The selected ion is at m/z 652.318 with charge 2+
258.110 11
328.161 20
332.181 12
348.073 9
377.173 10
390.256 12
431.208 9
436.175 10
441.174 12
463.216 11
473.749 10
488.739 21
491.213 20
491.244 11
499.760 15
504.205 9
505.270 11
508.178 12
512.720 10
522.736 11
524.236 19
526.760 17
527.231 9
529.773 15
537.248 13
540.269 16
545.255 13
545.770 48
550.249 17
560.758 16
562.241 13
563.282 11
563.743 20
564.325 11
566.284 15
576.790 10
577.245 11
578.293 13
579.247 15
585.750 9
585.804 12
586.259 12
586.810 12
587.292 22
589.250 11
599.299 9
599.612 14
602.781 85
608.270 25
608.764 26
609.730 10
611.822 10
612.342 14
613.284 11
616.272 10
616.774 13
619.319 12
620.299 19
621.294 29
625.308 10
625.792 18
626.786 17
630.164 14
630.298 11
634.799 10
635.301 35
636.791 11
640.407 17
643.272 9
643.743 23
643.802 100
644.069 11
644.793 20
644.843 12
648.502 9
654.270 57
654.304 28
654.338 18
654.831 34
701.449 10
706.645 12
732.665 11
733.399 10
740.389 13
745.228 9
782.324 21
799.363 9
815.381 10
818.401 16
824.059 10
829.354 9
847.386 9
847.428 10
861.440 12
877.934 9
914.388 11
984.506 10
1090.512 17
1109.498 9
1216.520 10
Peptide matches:
1. VNNENLDDSRK	0.99
PTMs: none | Elemental formula: C51H86N18O22 | Theoretical neutral mass: 1302.6164 Da | Explained intensity: 21% | Bond coverage: 7 of 10 | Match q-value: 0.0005 | Measured neutral mass: 1302.621 Da | Order taken from the database: N5-L6, S9-K11
Assigned peaks: y4 505.270, y5 620.299, y7 847.428, y8++ 488.739, y9 1090.512, y10++ 602.781, b3 328.161, b7 799.363, b8 914.388, y9-NH3++ 537.248, b7-NH3 782.324, precursor-NH3++ 643.802

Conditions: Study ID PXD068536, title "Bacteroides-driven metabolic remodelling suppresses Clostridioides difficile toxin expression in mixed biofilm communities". The biological source of the sample is Phocaeicola dorei CL02T00C15. Cleavage enzyme: trypsin. Acquisition was done on timsTOF Pro.